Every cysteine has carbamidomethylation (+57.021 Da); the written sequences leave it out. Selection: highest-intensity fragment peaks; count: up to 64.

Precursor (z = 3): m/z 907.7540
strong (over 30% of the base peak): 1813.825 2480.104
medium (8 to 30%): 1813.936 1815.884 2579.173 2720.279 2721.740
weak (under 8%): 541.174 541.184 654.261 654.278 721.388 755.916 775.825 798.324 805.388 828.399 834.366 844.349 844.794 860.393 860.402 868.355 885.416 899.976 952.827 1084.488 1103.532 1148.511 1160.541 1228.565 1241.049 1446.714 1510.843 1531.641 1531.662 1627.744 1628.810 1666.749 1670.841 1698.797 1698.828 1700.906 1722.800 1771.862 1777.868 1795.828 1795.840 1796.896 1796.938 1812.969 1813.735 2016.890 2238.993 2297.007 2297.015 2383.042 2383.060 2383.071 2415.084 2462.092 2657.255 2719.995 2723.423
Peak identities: 844.349 y8 | 1228.565 y11 +LRD | 1084.488 y20^2 | 2238.993 y21 +A | 1148.511 y22^2 +G | 2383.042 y23 +S | 2480.104 y24 +P | 2579.173 y25 +V | 860.393 y25^3 | 2462.092 y24-18
First choice: AAVPSGASTGEHEAVELRDGGSEYM(ox)GK, 0.90
Molecular formula: C112H177N33O44S
Monoisotopic mass: 2720.2348 Da
Error: +2.0 ppm
Bond coverage: 8 of 26
From protein: Enolase (eno, A0A3M7TCH9)
Residues: 35-61
Taxon: Chryseobacterium nematophagum
Order not shown by the fragments: S8-E16, L17-D19, G20-K27
Likely interfering peptide: DAHGCIGSAGYTYSQVK (2+, m/z 907.42): 541.184 b5 | 798.324 b8 | 1103.532 y10 | 1627.744 y15 | 1698.797 y16

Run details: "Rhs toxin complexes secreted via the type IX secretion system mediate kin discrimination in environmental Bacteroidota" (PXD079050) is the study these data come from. Sample source (organism): Chryseobacterium nematophagum. Recorded for this sample: material: culture supernatant (secreted proteins); time: overnight culture; extract: TCA precipitation. Digestion protease: trypsin. MS used: timsTOF HT.